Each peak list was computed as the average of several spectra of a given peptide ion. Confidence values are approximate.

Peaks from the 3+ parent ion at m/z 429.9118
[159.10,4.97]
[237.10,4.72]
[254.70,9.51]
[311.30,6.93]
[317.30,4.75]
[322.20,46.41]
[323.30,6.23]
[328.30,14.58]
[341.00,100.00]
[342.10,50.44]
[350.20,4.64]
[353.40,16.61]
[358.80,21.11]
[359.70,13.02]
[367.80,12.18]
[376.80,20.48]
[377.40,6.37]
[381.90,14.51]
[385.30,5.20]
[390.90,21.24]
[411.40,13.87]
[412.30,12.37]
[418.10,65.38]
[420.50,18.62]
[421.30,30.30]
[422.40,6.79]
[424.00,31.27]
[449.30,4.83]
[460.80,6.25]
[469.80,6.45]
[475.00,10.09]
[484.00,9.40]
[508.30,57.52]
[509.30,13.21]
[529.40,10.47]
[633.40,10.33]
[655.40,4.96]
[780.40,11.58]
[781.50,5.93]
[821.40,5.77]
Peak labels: 322.20 is y2 | 421.30 is y3 | 508.30 is y4 | 254.70 is y4^2+ | 655.40 is y5 | 328.30 is y5^2+ | 420.50 is y7^2+ | 469.80 is y8^2+ | 350.20 is b3 | 449.30 is b4 | 633.40 is b6 | 317.30 is b6^2+ | 780.40 is b7 | 390.90 is b7^2+ | 484.00 is b9^2+ | 821.40 is y7-H2O | 411.40 is y7-H2O^2+ | 460.80 is y8-H2O^2+ | 529.40 is y9-H2O^2+ | 381.90 is b7-H2O^2+ | 475.00 is b9-H2O^2+ | 424.00 is parent-H2O^3+ | 422.40 is y3 isotope | 509.30 is y4 isotope | 781.50 is b7 isotope
Proposed sequence: LVHVPSFSVFR, 0.99
Modifications: none | Chemical formula: C62H94N16O14 | Backbone bonds with an ion: 6 of 10 | Species: Schizosaccharomyces pombe

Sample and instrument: Sample from Schizosaccharomyces pombe. Ions fragmented via CID. Fragment masses are of low resolution, good to about 0.5 m/z.